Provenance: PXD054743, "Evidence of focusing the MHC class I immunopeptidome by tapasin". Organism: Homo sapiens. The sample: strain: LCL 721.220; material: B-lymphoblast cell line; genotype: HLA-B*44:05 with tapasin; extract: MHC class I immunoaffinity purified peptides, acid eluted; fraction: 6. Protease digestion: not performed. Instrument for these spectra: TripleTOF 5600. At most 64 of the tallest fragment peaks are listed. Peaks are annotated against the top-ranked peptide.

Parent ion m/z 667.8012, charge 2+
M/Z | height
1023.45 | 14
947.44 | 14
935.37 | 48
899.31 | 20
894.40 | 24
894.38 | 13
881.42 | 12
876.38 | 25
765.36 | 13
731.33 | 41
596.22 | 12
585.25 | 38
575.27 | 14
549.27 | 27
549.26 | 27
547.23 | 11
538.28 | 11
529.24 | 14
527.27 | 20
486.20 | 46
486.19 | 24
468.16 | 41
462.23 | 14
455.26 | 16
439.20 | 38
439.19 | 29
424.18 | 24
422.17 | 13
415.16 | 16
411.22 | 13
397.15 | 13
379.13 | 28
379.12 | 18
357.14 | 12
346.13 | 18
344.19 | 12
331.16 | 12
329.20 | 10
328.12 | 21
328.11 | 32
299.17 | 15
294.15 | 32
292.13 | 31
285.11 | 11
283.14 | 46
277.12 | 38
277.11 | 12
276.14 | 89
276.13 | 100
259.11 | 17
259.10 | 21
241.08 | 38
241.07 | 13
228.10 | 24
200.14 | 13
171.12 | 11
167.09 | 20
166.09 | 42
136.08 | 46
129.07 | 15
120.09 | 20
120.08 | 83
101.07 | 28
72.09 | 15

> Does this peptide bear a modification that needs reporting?
The answer is no.

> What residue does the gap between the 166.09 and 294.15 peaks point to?
Here the gap is 128.06, a match for glutamine (Q) with its residue mass of 128.06.

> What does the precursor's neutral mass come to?
With 1.00728 as the proton mass, (m/z − 1.00728) × 2 = 1333.588 Da.

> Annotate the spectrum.
m/z 166.09: y1
m/z 294.15: y2
m/z 259.10: b2
m/z 346.13: b3
m/z 731.33: b7
m/z 894.38: b8
m/z 277.12: y2-NH3
m/z 424.18: y3-NH3
m/z 241.08: b2-H2O
m/z 328.11: b3-H2O
m/z 415.16: b4-H2O
m/z 486.19: b5-H2O
m/z 585.25: b6-H2O
m/z 876.38: b8-H2O
m/z 1023.45: b9-H2O
m/z 299.17: internal AVQ
m/z 439.20: internal QYF
m/z 101.07: Q immonium
m/z 120.08: F immonium
m/z 136.08: Y immonium

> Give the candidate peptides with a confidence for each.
{"EESSAVQYFQF": "confident"}

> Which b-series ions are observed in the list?
b2, b3, b7 and b8.

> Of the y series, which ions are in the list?
y1 and y2.

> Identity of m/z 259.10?
m/z 259.10 = b2; the first 2 residues (EE), charge 1+.

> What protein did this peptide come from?
Histone-arginine methyltransferase CARM1 (CARM1, Q86X55), residues 142 to 152.